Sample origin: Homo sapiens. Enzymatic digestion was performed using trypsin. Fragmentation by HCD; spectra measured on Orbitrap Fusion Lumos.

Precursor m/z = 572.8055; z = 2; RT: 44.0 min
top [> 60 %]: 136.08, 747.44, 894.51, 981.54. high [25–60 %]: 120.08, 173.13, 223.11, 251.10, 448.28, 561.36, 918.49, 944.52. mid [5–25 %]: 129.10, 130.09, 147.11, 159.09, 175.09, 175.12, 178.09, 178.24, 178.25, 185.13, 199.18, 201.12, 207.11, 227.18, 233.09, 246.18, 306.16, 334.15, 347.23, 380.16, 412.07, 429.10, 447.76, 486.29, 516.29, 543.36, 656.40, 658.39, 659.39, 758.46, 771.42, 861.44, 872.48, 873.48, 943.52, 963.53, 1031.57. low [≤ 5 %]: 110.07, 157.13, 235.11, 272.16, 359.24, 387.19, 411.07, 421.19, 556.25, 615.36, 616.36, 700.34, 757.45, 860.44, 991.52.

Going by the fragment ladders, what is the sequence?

The precursor ion at m/z 572.8055 carries charge 2+, so its neutral mass is 1143.596 Da.

y series, C-terminal residue first, counted from water plus a proton (19.018):
y1 147.11: +128.09 = K
y2 246.18: +99.07 = V
y3 347.23: +101.05 = T
y4 448.28: +101.05 = T
y5 561.36: +113.08 = L/I
y6 747.44: +186.08 = W
y7 894.51: +147.07 = F
y8 981.54: +87.03 = S
From the last y ion to the intact peptide (MH+): 163.06 = Y

Peptide match YSFWLTTVK; calc. mass 1143.596 Da. The ladders do not distinguish L from I.

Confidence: 99%
Annotated peaks: 147.11 y1, 246.18 y2, 347.23 y3, 448.28 y4, 561.36 y5, 747.44 y6, 894.51 y7, 447.76 y7²⁺, 981.54 y8, 251.10 b2, 129.10 y1-H2O, 130.09 y1-NH3, 963.53 y8-H2O, 233.09 b2-H2O, 380.16 b3-H2O, 223.11 a2, 173.13 TV-CO internal, 201.12 TV internal, 207.11 SF-CO internal, 235.11 SF internal, 306.16 FW-CO internal, 334.15 FW internal, 421.19 SFW internal, 120.08 imm(F), 136.08 imm(Y), 159.09 imm(W)